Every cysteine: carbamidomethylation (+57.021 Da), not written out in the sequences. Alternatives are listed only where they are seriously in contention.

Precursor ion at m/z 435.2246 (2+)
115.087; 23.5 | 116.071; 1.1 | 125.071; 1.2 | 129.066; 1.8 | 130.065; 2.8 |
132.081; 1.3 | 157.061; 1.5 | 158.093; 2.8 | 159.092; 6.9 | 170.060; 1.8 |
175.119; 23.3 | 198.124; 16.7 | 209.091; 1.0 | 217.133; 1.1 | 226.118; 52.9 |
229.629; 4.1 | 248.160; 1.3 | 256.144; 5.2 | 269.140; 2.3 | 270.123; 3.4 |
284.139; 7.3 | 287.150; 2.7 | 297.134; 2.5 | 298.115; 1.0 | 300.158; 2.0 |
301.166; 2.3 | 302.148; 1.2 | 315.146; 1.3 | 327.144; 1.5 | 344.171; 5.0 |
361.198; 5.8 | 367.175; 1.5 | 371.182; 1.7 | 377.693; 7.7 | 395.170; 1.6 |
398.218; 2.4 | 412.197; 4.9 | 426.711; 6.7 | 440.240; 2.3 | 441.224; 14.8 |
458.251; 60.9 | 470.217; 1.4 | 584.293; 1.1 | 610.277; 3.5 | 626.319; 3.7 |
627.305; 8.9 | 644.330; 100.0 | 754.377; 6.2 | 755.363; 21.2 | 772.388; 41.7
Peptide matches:
* PQWPWR - very high, 99%
PTMs: none; Chemical formula: C43H56N12O8; Precursor error: +0.3 ppm; Intensity explained: 83%; Protein's organism: Homo sapiens; Neutral mass: 868.435 Da
What each peak is:
115.087; 23.5 unknown | 116.071; 1.1 unknown | 125.071; 1.2 unknown | 129.066; 1.8 unknown | 130.065; 2.8 unknown |
132.081; 1.3 unknown | 157.061; 1.5 unknown | 158.093; 2.8 y1-NH3+ | 159.092; 6.9 imm(W) | 170.060; 1.8 unknown |
175.119; 23.3 y1+ | 198.124; 16.7 a2+ | 209.091; 1.0 b2-NH3+ | 217.133; 1.1 unknown | 226.118; 52.9 b2+ |
229.629; 4.1 unknown | 248.160; 1.3 unknown | 256.144; 5.2 internal WP-CO | 269.140; 2.3 unknown | 270.123; 3.4 unknown |
284.139; 7.3 internal WP | 287.150; 2.7 internal QW-CO | 297.134; 2.5 unknown | 298.115; 1.0 unknown | 300.158; 2.0 unknown |
301.166; 2.3 unknown | 302.148; 1.2 unknown | 315.146; 1.3 internal QW | 327.144; 1.5 unknown | 344.171; 5.0 y2-NH3+ |
361.198; 5.8 y2+ | 367.175; 1.5 unknown | 371.182; 1.7 unknown | 377.693; 7.7 unknown | 395.170; 1.6 b3-NH3+ |
398.218; 2.4 unknown | 412.197; 4.9 b3+ | 426.711; 6.7 prec-NH3++ | 440.240; 2.3 y3-H2O+ | 441.224; 14.8 y3-NH3+ |
458.251; 60.9 y3+ | 470.217; 1.4 internal WPW | 584.293; 1.1 unknown | 610.277; 3.5 unknown | 626.319; 3.7 y4-H2O+ |
627.305; 8.9 y4-NH3+ | 644.330; 100.0 y4+ | 754.377; 6.2 unknown | 755.363; 21.2 y5-NH3+ | 772.388; 41.7 y5+

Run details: The sample derives from Homo sapiens. The digestion used trypsin. Note that fragmentation was by HCD.